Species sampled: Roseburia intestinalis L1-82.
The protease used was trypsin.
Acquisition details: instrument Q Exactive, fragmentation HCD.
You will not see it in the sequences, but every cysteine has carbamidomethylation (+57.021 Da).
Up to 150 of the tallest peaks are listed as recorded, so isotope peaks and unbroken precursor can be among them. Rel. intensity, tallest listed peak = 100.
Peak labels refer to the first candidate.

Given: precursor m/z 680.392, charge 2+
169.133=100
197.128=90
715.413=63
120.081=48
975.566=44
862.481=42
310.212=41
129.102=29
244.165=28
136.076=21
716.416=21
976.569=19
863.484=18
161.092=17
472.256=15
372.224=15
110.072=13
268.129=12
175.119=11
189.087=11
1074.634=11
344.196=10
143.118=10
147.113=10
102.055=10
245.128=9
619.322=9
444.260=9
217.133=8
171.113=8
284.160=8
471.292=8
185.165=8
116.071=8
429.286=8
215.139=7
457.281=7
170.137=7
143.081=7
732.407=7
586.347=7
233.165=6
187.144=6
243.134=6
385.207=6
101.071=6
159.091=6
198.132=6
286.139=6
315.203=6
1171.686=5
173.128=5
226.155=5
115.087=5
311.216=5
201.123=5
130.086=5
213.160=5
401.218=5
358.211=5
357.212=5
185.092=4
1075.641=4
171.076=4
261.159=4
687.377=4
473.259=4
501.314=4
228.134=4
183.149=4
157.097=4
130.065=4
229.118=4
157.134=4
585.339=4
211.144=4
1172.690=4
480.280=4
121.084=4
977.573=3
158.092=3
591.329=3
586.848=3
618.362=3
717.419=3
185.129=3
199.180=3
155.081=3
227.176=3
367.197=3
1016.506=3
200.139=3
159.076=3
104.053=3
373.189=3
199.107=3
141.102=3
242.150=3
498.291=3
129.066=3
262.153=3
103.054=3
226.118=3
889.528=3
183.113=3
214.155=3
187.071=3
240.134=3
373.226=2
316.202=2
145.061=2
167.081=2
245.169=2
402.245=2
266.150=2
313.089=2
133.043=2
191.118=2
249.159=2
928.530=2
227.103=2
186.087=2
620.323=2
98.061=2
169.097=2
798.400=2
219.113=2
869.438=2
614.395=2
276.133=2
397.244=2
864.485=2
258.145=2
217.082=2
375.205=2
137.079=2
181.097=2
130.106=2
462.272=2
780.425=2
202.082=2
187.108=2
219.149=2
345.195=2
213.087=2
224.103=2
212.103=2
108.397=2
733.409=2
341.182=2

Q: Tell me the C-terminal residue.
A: Lysine, written K.

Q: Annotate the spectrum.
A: [(147.113, "y1"), (244.165, "y2"), (315.203, "y3"), (372.224, "y4"), (471.292, "y5"), (618.362, "y6"), (715.413, "y7"), (358.211, "y7++"), (862.481, "y8"), (975.566, "y9"), (1074.634, "y10"), (1171.686, "y11"), (586.347, "y11++"), (189.087, "b2"), (286.139, "b3"), (385.207, "b4"), (498.291, "b5"), (129.102, "y1-H2O"), (130.086, "y1-NH3"), (226.155, "y2-H2O"), (171.076, "b2-H2O"), (268.129, "b3-H2O"), (367.197, "b4-H2O"), (480.280, "b5-H2O"), (161.092, "a2"), (258.145, "a3"), (357.212, "a4"), (226.118, "int. GAP"), (228.134, "int. VGA"), (266.150, "int. SPV-H2O"), (284.160, "int. SPV"), (310.212, "int. PVL"), (344.196, "int. PFV"), (375.205, "int. FVGA"), (397.244, "int. SPVL"), (401.218, "int. PFVG"), (457.281, "int. PVLF"), (472.256, "int. PFVGA"), (120.081, "imm F"), (121.084, "imm F M+1"), (130.106, "y1-H2O M+1"), (245.169, "y2 M+1"), (311.216, "int. PVL M+1"), (373.226, "y4 M+1"), (473.259, "int. PFVGA M+1"), (586.848, "y11++ M+1"), (716.416, "y7 M+1"), (717.419, "y7 M+2"), (863.484, "y8 M+1"), (864.485, "y8 M+2"), (976.569, "y9 M+1"), (977.573, "y9 M+2"), (1075.641, "y10 M+1"), (1172.690, "y11 M+1")]

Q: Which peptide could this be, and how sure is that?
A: TSPVLFPFVGAPK (very high)